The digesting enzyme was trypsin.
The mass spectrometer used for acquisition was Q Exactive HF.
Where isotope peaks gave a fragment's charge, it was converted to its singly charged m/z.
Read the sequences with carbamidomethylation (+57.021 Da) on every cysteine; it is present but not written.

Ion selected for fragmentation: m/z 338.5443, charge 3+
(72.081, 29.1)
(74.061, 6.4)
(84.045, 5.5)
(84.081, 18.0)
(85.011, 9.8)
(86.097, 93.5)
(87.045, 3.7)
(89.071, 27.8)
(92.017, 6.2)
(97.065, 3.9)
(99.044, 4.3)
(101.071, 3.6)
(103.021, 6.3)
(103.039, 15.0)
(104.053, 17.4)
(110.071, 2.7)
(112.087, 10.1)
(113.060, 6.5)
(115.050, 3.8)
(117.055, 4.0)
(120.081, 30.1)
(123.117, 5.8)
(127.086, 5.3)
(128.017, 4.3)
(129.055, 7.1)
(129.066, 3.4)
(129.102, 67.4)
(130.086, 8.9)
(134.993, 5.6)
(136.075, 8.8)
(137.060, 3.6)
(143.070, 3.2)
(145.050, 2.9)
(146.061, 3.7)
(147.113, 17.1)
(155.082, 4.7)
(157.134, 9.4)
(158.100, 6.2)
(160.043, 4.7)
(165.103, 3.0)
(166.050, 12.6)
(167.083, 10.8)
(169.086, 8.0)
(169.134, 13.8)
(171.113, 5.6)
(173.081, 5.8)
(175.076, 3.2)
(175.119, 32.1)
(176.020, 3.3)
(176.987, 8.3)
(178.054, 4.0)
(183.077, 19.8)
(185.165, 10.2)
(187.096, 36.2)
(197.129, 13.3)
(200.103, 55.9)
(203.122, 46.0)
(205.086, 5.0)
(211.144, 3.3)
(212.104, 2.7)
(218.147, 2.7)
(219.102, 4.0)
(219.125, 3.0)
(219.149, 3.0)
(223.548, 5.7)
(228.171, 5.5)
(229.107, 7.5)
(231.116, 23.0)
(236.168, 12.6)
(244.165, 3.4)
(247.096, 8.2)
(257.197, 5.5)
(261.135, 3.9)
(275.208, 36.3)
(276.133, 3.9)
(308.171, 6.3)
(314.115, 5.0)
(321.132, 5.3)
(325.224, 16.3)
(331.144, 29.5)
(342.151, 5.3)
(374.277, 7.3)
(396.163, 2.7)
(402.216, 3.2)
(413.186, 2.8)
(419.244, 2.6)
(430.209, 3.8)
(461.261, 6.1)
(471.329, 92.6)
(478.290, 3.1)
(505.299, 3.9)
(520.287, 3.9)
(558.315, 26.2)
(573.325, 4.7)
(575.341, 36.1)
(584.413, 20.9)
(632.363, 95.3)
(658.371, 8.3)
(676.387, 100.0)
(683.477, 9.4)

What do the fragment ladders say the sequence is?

The 3+ precursor at m/z 338.5443 corresponds to a neutral mass of 1012.611 Da.

The y series is read from the C-terminus and starts from water plus a proton (19.018):
y1 147.113: +128.095 = K
y2 275.208: +128.095 = K
y3 374.277: +99.069 = V
y4 471.329: +97.052 = P
y5 584.413: +113.084 = L/I
y6 683.477: +99.064 = V
Step from the last y ion to MH+: 330.14 = a gap that this step does not resolve

Series: b; read from: N-terminus; start: a proton (1.007):
b2 200.103: +199.096 = maybe A + Q; order not shown
b3 331.144: +131.041 = M
b4 430.209: +99.065 = V

Partial sequence: {199.096}MVLPVKK. Read L as L or I.

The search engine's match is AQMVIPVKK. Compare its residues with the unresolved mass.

AQ accounts for the 199.096 gap (calc. 199.096).
The peptide's calculated mass is 1012.610 Da.

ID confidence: near certain
Peak labels: y1 (147.113); y1^2 (74.061); y2 (275.208); y3 (374.277); y4 (471.329); y4^2 (236.168); y5 (584.413); y6 (683.477); b2 (200.103); b3 (331.144); b4 (430.209); y1-H2O (129.102); y1-NH3 (130.086); y2-H2O (257.197); b2-NH3 (183.077); b3-NH3 (314.115); b4-NH3 (413.186); a4 (402.216); internal-PVK (325.224); imm V (72.081); imm Q-NH3 (84.045); imm K-NH3 (84.081); imm L/I (86.097); imm Q (101.071); imm M (104.053)